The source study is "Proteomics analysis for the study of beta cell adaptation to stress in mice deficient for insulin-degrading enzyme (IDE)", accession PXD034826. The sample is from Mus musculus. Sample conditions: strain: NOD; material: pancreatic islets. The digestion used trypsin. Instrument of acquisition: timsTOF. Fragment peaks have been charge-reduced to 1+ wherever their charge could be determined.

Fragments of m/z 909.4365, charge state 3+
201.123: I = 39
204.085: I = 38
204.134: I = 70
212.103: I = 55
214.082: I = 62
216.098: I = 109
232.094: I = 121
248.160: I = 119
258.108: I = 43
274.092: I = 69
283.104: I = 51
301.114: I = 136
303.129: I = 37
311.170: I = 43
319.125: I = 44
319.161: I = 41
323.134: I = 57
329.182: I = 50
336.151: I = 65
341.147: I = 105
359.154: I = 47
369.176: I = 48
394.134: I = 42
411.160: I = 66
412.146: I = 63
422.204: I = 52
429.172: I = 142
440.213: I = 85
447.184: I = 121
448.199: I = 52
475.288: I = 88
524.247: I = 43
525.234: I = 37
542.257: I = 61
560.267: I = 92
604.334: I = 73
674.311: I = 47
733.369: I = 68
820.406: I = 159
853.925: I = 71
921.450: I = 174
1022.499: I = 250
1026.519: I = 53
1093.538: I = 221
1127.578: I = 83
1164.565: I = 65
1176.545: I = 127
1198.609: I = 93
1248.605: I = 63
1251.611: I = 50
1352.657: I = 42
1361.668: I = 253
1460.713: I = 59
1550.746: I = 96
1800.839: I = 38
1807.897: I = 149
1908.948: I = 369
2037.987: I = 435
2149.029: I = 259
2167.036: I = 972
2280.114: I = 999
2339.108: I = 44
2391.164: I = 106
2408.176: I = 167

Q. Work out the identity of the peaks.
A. 248.160 [y2 +TK] | 475.288 [y4 +NL] | 604.334 [y5 +E] | 733.369 [y6 +E] | 820.406 [y7 +S] | 921.450 [y8 +T] | 1022.499 [y9 +T] | 1093.538 [y10 +A] | 1164.565 [y11 +A] | 1251.611 [y12 +S] | 1352.657 [y13 +T] | 1550.746 [y15 +PT] | 853.925 [y16++ +R] | 1807.897 [y17 +T] | 1908.948 [y18 +T] | 2037.987 [y19 +E] | 2167.036 [y20 +E] | 2280.114 [y21 +L] | 2408.176 [y22 +Q] | 232.094 [b3 +SGS] | 319.125 [b4 +S] | 447.184 [b5 +Q] | 560.267 [b6 +L] | 1176.545 [b11] | 2149.029 [y20-H2O] | 2391.164 [y22-NH3] | 214.082 [b3-H2O] | 301.114 [b4-H2O] | 429.172 [b5-H2O] | 542.257 [b6-H2O] | 216.098 [internal-SQ] | 303.129 [internal-SSQ] | 311.170 [internal-SQL-H2O] | 329.182 [internal-SQL]

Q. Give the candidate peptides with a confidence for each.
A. SGSSQLEETTRPTTSAATTSEENLTK (confident)

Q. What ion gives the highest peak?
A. The signal at m/z 2280.114 corresponds to y21, namely the last 21 residues (LEETTRPTTSAATTSEENLTK), charge 1+.

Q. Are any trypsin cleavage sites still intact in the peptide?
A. No.

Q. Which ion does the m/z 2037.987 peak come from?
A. It is y19 at m/z 2037.987: the last 19 residues (ETTRPTTSAATTSEENLTK), charge 1+.